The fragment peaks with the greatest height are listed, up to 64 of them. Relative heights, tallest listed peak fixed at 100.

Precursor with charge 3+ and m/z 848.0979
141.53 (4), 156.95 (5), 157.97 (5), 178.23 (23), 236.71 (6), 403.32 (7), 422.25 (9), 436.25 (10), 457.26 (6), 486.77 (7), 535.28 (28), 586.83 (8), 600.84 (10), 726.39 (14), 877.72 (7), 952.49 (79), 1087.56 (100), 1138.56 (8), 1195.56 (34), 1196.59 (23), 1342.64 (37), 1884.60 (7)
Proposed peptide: VLRPPGGGHTDIFGGEPEPQQTPR - probable, 90%
Chemical formula: C111H172N34O35; Calculated mass: 2541.2724 Da; Bonds covered: 8 of 23; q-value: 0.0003; Protein match: Microtubule-associated protein Jupiter (LOC113499617, A0A7E5W639); Taxon: Trichoplusia ni; Measured neutral mass: 2541.272 Da
What each peak is:
| m/z | ion |
|---|---|
| 726.39 | y6 |
| 952.49 | y8 |
| 1138.56 | y10 |
| 1195.56 | y11 |
| 1342.64 | y12 |
| 436.25 | b9++ |
| 486.77 | b10++ |
| 1087.56 | b11 |
| 600.84 | b12++ |
| 535.28 | b11-H2O++ |

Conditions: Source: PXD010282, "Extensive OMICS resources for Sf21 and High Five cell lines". The study's record names Spodoptera frugiperda and Trichoplusia ni. Sample conditions: strain: High Five; material: cells; extract: tryptic peptides, high pH reversed-phase prefractionated; method: MaxQuant Andromeda peak list, HCD FTMS. Peptides were produced with trypsin as the protease. Fragment peaks have been charge-reduced to 1+ wherever their charge could be determined.